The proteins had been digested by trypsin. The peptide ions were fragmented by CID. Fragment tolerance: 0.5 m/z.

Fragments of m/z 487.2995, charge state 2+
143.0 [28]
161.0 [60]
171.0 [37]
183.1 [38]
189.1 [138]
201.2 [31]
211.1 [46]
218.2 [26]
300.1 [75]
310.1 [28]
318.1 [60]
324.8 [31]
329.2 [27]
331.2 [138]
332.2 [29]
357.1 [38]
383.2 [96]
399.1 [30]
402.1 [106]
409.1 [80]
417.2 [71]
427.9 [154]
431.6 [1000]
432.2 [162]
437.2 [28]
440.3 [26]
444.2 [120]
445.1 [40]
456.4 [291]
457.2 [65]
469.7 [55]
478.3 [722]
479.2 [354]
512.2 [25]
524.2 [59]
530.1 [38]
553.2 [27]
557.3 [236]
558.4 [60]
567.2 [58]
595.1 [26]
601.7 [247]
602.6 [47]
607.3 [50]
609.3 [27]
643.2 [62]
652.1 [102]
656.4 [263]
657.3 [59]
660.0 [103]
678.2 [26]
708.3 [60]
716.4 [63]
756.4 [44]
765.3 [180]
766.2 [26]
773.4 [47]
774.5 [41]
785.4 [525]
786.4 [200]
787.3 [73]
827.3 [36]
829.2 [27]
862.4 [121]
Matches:
  TSEVLILAK (likely)
  TSEVLLLAK (long shot)
Mass alone cannot separate the I and L versions.
Peaks accounted for under the best match:
precursor-18^2+ 478.3
y7 785.4
y6 656.4
y5 557.3
y7 isotope 786.4
y8-18^2+ 427.9
b2 189.1
y3 331.2
y4 444.2
b3-18 300.1
b4 417.2
b6 643.2
a2 161.0
y5 isotope 558.4
b3 318.1
y6 isotope 657.3
b7 756.4
y4 isotope 445.1
b5 530.1
b2-18 171.0
b8 827.3
b4-18 399.1
y2 218.2
b5-18 512.2